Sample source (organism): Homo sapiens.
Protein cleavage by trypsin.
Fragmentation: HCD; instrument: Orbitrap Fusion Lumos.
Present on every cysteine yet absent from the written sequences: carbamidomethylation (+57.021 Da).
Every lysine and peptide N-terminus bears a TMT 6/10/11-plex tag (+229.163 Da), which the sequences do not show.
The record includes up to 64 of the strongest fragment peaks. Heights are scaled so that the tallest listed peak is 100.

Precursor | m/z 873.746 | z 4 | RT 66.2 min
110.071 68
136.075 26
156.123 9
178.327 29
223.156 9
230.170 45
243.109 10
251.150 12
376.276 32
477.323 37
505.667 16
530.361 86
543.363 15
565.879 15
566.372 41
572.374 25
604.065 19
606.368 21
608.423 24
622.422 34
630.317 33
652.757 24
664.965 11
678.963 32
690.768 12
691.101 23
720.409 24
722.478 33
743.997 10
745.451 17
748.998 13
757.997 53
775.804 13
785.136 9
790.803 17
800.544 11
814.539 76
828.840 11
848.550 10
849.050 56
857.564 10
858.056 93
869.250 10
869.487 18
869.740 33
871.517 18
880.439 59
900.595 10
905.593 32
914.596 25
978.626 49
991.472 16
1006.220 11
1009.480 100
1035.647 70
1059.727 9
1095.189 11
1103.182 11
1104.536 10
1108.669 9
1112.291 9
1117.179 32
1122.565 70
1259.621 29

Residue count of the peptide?
22 residues in total.

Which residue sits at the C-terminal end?
Lysine, written K.

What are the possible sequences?
KKDALLSALSIQNYHLECNETK
Probability: 0.99

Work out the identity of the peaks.
376.276 -> y(1), 477.323 -> y(2), 606.368 -> y(3), 720.409 -> y(4), 880.439 -> y(5), 1009.480 -> y(6), 1122.565 -> y(7), 1259.621 -> y(8), 630.317 -> y(8)^2+, 530.361 -> b(3)^2+, 565.879 -> b(4)^2+, 622.422 -> b(5)^2+, 678.963 -> b(6)^2+, 722.478 -> b(7)^2+, 757.997 -> b(8)^2+, 505.667 -> b(8)^3+, 814.539 -> b(9)^2+, 543.363 -> b(9)^3+, 858.056 -> b(10)^2+, 572.374 -> b(10)^3+, 914.596 -> b(11)^2+, 978.626 -> b(12)^2+, 652.757 -> b(12)^3+, 1035.647 -> b(13)^2+, 690.768 -> b(13)^3+, 1117.179 -> b(14)^2+, 790.803 -> b(15)^3+, 871.517 -> b(17)^3+, 991.472 -> y(6)-H2O, 748.998 -> b(8)-H2O^2+, 849.050 -> b(10)-H2O^2+, 905.593 -> b(11)-H2O^2+, 1108.669 -> b(14)-NH3^2+, 869.250 -> parent-H2O^4+, 869.487 -> parent-NH3^4+, 223.156 -> internal HL-CO, 243.109 -> internal QN, 251.150 -> internal HL, 110.071 -> imm H, 136.075 -> imm Y, 230.170 -> tag ion, 691.101 -> b(13)^3+ isotope, 869.740 -> parent-NH3^4+ isotope

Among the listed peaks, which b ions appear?
b3, b4, b5, b6, b7, b8, b9, b10, b11, b12, b13, b14, b15 and b17.

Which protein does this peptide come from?
Spectrin beta chain, non-erythrocytic 1 (SPTBN1, Q01082), residues 947 to 968.

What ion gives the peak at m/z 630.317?
You are looking at y(8)^2+ at m/z 630.317, which corresponds to the last 8 residues (HLECNETK), charge 2+.

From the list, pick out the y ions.
y1, y2, y3, y4, y5, y6, y7 and y8.